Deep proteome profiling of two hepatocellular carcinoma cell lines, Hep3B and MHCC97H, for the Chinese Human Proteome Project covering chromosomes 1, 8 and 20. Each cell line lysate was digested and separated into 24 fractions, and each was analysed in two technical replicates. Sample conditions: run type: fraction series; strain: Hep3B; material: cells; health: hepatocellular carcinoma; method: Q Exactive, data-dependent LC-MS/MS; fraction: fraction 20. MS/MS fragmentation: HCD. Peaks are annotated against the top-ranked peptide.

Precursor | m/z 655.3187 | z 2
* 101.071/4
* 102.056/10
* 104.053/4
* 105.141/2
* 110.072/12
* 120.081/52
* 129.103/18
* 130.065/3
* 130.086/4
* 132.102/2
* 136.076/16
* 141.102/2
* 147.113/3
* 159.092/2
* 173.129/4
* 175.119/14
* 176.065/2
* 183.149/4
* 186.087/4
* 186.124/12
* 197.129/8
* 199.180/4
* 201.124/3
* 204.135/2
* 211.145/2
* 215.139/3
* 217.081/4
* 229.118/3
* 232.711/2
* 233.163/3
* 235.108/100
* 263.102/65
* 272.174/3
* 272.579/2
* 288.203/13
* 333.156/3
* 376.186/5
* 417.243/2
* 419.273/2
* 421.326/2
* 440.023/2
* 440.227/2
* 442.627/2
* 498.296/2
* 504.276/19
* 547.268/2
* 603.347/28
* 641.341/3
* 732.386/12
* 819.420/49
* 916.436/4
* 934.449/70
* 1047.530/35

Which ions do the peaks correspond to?
y1 (175.119) | y2 (288.203) | y3 (417.243) | y4 (504.276) | y5 (603.347) | y6 (732.386) | y7 (819.420) | y8 (934.449) | y9 (1047.530) | b2 (263.102) | b3 (376.186) | y8-H2O (916.436) | a2 (235.108) | int LD-CO (201.124) | int SE (217.081) | int LD (229.118) | E immonium (102.056) | F immonium (120.081)

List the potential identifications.
1. DFLDSEVSELR: very strong

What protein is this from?
Condensin complex subunit 3 (NCAPG, Q9BPX3), residues 698 to 708.

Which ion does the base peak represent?
m/z: 235.108 | Ion: a2 | Description: the first 2 residues (DF), charge 1+, minus CO

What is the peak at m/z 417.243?
The ion y3 gives the peak at m/z 417.243; it corresponds to the last 3 residues (ELR), charge 1+.

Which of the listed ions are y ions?
y1, y2, y3, y4, y5, y6, y7, y8 and y9.